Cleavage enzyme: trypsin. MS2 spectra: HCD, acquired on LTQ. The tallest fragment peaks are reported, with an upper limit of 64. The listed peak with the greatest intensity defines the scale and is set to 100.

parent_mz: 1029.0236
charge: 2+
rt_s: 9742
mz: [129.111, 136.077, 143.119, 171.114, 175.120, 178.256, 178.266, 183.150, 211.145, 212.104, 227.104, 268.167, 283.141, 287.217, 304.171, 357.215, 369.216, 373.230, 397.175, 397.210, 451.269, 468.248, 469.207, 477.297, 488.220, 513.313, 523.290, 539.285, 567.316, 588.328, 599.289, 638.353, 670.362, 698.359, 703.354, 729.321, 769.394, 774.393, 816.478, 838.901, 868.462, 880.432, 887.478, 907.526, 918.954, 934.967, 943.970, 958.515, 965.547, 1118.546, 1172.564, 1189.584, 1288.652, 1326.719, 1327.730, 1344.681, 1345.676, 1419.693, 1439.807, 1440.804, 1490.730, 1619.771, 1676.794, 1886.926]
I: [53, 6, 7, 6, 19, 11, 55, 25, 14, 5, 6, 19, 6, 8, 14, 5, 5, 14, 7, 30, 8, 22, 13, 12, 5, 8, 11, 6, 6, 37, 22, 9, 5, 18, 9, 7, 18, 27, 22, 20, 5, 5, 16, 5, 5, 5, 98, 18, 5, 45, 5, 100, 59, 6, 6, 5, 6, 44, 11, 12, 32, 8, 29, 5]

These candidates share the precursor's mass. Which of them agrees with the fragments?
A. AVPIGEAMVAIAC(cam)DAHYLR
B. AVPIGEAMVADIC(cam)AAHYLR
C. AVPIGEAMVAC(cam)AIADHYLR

Option C, AVPIGEAMVAC(cam)AIADHYLR. Matched b and y ion counts: 20 for A, 19 for B and 23 for C.

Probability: 99%
Annotated peaks:
- 136.077: Y immonium
- 143.119: a2
- 171.114: b2
- 175.120: y1
- 183.150: internal PI-CO
- 211.145: internal PI
- 268.167: b3
- 397.210: internal PIGE
- 451.269: y3
- 468.248: internal PIGEA
- 567.316: b6
- 588.328: y4
- 599.289: internal PIGEAM
- 638.353: b7
- 703.354: y5
- 769.394: b8
- 774.393: y6
- 838.901: y15++
- 868.462: b9
- 887.478: y7
- 934.967: y17-H2O++
- 943.970: y17++
- 958.515: y8
- 1118.546: y9
- 1172.564: y10-NH3
- 1189.584: y10
- 1288.652: y11
- 1419.693: y12
- 1490.730: y13
- 1619.771: y14
- 1676.794: y15
- 1886.926: y17